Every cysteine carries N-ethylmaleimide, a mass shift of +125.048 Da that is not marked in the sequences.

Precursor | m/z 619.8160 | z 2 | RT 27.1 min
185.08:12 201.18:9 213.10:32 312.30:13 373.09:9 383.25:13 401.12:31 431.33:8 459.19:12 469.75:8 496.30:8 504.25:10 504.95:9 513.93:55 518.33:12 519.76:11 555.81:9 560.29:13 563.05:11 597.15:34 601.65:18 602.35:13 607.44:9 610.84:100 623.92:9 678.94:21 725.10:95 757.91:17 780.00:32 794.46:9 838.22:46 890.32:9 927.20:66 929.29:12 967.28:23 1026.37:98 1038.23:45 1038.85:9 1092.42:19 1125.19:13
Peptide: ISAEITENAYK (near certain)
PTMs: none
Elemental formula: C54H87N13O20
Neutral mass: 1237.617 Da
Order not shown by the fragments: E7-A9
Fragment annotation: {"b2": 201.18, "a4": 373.09, "b4": 401.12, "b5-H2O": 496.30, "b5": 513.93, "y9^2": 519.76, "y10^2": 563.05, "b6-H2O": 597.15, "parent-H2O^2": 610.84, "y5": 623.92, "y6": 725.10, "y7": 838.22, "b9": 929.29, "y8": 967.28, "y9": 1038.23, "b10": 1092.42, "y10": 1125.19}

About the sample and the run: Proteins were proteolysed with trypsin. Acquisition: CID on Orbitrap Fusion Lumos. Fragment tolerance: 0.5 m/z.